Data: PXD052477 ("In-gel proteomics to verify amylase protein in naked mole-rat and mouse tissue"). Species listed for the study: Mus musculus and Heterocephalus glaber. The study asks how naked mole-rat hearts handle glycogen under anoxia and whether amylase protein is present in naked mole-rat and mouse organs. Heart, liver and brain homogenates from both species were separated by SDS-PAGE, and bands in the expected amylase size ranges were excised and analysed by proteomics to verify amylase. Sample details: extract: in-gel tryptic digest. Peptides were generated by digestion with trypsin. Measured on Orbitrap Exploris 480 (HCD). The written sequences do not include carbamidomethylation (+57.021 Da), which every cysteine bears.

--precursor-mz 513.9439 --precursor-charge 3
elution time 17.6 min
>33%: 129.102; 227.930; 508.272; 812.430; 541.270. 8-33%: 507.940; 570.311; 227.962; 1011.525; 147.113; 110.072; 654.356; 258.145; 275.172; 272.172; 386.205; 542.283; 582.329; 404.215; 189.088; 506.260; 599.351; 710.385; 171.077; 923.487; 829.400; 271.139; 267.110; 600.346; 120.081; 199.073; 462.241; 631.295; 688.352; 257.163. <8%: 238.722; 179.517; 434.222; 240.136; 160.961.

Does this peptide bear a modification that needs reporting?
None.

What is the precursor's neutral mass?
1538.810 Da, from (m/z − 1.00728) × 3.

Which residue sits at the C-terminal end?
The residue is lysine (K).

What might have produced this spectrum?
ESALKAQSALHEQK
Confidence: 99%

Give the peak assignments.
147.113,y1
275.172,y2
404.215,y3
541.270,y4
271.139,y4^2
654.356,y5
812.430,y7
1011.525,y9
506.260,y9^2
570.311,y10^2
600.346,b6
129.102,y1-18
257.163,y2-18
258.145,y2-17
386.205,y3-18
462.241,y8-17^2
199.073,b2-18
582.329,b6-18
710.385,b7-18
688.352,b13-18^2
189.088,a2
507.940,parent-18^3
508.272,parent-17^3
267.110,int. HE
110.072,H immonium

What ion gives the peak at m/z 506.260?
m/z 506.260 is assigned as y9^2, that is, the last 9 residues (AQSALHEQK), charge 2+.

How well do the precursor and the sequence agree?
The calculated value is m/z 513.9424, and the resulting error is +3.0 ppm.